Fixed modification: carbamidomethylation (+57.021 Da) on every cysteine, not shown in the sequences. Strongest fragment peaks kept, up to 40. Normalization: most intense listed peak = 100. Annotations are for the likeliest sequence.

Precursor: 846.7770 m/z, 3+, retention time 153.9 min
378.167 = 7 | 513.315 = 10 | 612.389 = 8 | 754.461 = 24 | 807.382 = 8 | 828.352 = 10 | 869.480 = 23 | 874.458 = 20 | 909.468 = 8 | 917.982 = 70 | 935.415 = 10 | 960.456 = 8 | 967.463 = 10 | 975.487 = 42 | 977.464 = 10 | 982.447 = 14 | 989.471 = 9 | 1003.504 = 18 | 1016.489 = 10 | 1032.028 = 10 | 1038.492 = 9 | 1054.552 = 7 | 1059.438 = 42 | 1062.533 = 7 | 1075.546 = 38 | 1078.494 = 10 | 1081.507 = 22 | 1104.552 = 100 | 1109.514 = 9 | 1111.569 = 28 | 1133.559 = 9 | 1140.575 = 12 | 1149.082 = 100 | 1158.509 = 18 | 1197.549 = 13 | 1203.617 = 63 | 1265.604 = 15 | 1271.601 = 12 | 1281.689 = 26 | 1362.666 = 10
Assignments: 513.315 y5, 612.389 y6, 754.461 y8, 869.480 y9, 909.468 y20-NH3^2+, 917.982 y20^2+, 975.487 y21^2+, 1032.028 y22^2+, 1054.552 y11, 1075.546 y23^2+, 1111.569 y12, 1140.575 y24-NH3^2+, 1149.082 y24^2+, 1281.689 y14
ID: LQFSLN(deam)GRPAGDAVGNADAAVGPALR
Assignment confidence: good
Other candidates: none close
Modified residues: deamidation on N6
Formula: C109H176N34O36
Error: +4.1 ppm
Cleavages seen: 12 of 25
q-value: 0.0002
Neutral mass: 2537.309 Da
Order not shown by the fragments: L1-Q2, G7-D12, A13-V14, N16-A17, G22-R26

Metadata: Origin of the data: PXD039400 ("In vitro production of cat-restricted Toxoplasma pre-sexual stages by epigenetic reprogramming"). The study's record names Homo sapiens and Toxoplasma gondii RH. Experimental condition: strain: RH AP2XII-1 mAID / AP2XI-2 mAID; material: infected human foreskin fibroblast cells; genotype: AP2XII-1 and AP2XI-2 conditional double knockdown (auxin-inducible degron); treatment: indole-3-acetic acid (AP2 depletion); time: 48 h; medium: DMEM with 10% fetal bovine serum. Proteolysis was carried out with trypsin. Recorded on Q Exactive HF.